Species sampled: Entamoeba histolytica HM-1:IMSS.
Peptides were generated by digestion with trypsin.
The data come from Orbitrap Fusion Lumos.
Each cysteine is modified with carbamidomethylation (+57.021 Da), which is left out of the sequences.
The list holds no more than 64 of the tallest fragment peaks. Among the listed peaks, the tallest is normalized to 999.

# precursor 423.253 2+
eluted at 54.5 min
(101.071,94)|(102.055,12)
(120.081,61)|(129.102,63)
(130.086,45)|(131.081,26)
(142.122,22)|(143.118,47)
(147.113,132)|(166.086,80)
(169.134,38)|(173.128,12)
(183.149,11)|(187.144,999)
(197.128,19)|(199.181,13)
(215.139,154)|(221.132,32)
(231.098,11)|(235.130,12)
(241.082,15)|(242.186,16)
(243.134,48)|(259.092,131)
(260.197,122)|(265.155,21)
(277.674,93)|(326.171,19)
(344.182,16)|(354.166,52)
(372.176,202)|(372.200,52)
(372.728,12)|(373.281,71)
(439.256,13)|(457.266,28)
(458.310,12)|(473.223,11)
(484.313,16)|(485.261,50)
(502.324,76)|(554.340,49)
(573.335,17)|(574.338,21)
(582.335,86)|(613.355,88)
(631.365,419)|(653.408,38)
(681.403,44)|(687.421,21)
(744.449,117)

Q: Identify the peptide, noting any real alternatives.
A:
  TLEELIK (0.95)

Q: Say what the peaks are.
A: 187.14 a2+, 631.37 y5+, 372.18 internal LEE, 215.14 b2+, 147.11 y1+, 259.09 internal EE, 260.20 y2+, 744.45 y6+, 613.36 y5-H2O+, 502.32 y4+, 373.28 y3+, 129.10 y1-H2O+, 354.17 internal LEE-H2O, 485.26 internal LEEL, 243.13 internal LE, 130.09 y1-NH3+, 326.17 b3-H2O+, 197.13 b2-H2O+, 242.19 y2-H2O+, 344.18 b3+, 484.31 y4-H2O+, 241.08 internal EE-H2O, 372.73 y6++, 102.06 imm. E, 473.22 b4+, 231.10 internal EE-CO

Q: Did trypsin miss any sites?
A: Zero missed sites.

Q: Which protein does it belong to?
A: Superoxide dismutase [Fe] (SODB, P34107), residues 52 to 58; it is shared, with other genes numbering 1.

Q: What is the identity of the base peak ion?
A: m/z 187.144 is identified as a2+, representing the first 2 residues (TL), charge 1+, minus CO.